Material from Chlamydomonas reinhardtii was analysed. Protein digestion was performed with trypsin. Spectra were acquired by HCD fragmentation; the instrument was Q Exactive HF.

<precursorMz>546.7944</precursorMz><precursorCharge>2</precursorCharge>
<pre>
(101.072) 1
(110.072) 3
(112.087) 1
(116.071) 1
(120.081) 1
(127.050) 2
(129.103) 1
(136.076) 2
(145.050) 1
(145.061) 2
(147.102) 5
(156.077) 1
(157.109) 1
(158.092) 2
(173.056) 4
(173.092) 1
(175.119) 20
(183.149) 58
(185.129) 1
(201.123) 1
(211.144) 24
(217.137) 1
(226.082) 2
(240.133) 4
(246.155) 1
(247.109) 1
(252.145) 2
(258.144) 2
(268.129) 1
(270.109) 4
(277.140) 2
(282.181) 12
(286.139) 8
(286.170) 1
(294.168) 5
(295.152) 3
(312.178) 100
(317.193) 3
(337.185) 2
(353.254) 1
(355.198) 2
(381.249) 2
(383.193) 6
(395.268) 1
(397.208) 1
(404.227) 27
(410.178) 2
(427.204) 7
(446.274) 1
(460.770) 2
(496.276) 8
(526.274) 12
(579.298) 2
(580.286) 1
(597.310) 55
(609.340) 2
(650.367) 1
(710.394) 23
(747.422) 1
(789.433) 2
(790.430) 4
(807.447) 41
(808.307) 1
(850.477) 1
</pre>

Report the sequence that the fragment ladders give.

Taking the precursor at m/z 546.7944 with its charge of 2+, we get a neutral mass of 1091.574 Da.

y series, C-terminal residue first, counted from water plus a proton (19.018):
y1 175.119: +156.101 = R
y2 312.178: +137.059 = H
y3 427.204: +115.026 = D
y4 526.274: +99.070 = V
y5 597.310: +71.036 = A
y6 710.394: +113.084 = L/I
y7 807.447: +97.053 = P
Taking the last y ion from MH+ leaves 285.13 = a mass that would fit E + R, or V + W

Take a proton (1.007) as the start and read the b series from the N-terminus:
b2 173.056: +172.049 = a mass that would fit D + G
b3 286.139: +113.083 = L/I
b4 383.193: +97.054 = P
b5 496.276: +113.083 = L/I

What the steps support is <gap 172.049>LPLAVDHR; they leave the rest open. Leu and Ile weigh the same, so both are written L.

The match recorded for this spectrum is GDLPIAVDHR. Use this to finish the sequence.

172.049 Da is GD, whose residues add up to 172.048.
Total: 1091.572 Da calculated, 1091.574 Da from the precursor.

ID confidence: 99%
Annotation: 110.072 = H immonium | 112.087 = R-NH3 immonium | 145.061 = a_2 | 157.109 = y_1-H2O | 158.092 = y_1-NH3 | 173.056 = b_2 | 175.119 = y_1 | 183.149 = internal LP-CO | 185.129 = internal IA | 211.144 = internal LP | 258.144 = a_3 | 268.129 = b_3-H2O | 282.181 = internal PIA | 286.139 = b_3 | 294.168 = y_2-H2O | 295.152 = y_2-NH3 | 312.178 = y_2 | 355.198 = a_4 | 381.249 = internal PIAV | 383.193 = b_4 | 395.268 = internal LPIA | 404.227 = y_7 2+ | 410.178 = y_3-NH3 | 427.204 = y_3 | 460.770 = y_8 2+ | 496.276 = b_5 | 526.274 = y_4 | 579.298 = y_5-H2O | 580.286 = y_5-NH3 | 597.310 = y_5 | 710.394 = y_6 | 789.433 = y_7-H2O | 807.447 = y_7